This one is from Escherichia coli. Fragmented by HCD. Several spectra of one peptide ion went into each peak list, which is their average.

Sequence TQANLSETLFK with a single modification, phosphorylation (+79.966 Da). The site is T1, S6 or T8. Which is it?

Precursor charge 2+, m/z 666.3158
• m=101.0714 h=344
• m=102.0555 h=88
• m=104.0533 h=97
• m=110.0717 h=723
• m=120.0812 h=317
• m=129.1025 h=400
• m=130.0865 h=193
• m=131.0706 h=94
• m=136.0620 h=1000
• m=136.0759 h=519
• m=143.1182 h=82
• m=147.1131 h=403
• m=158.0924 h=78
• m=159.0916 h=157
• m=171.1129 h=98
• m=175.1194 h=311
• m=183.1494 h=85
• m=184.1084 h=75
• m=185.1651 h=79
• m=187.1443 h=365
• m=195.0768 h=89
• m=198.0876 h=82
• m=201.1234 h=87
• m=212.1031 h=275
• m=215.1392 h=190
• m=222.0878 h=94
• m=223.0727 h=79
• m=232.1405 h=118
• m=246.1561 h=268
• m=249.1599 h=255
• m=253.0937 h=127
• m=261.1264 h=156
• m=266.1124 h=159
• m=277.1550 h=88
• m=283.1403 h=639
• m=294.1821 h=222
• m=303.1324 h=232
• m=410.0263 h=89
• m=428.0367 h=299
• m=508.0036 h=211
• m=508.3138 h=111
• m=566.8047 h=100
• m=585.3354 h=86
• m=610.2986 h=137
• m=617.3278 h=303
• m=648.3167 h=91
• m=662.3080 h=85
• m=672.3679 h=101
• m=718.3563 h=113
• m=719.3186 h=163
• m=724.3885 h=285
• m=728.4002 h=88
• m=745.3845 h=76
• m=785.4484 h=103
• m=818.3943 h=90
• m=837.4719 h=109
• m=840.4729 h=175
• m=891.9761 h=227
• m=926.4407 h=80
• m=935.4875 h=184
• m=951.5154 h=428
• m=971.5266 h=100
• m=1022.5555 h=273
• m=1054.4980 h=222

The answer is T1, corresponding to T[+79.9663]QANLSETLFK. Looking at y6 at 724.3885, y8 at 951.5154 and y9 at 1022.5555, the match is with T1, not with S6. Judged by y6 at 724.3885, y8 at 951.5154 and y9 at 1022.5555, the fit is to T1 and not to T8.

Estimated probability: 0.99
Peak assignments:
m/z 283.1403: b3-H3PO4
m/z 951.5154: y8
m/z 147.1131: y1
m/z 129.1025: y1-H2O
m/z 101.0714: imm(Q)
m/z 120.0812: imm(F)
m/z 617.3278: precursor-H3PO4 2+
m/z 724.3885: y6
m/z 212.1031: b2-H3PO4
m/z 1022.5555: y9
m/z 294.1821: y2
m/z 130.0865: y1-NH3
m/z 508.3138: y4
m/z 837.4719: y7
m/z 566.8047: y10-H2O 2+
m/z 102.0555: imm(E)
m/z 277.1550: y2-NH3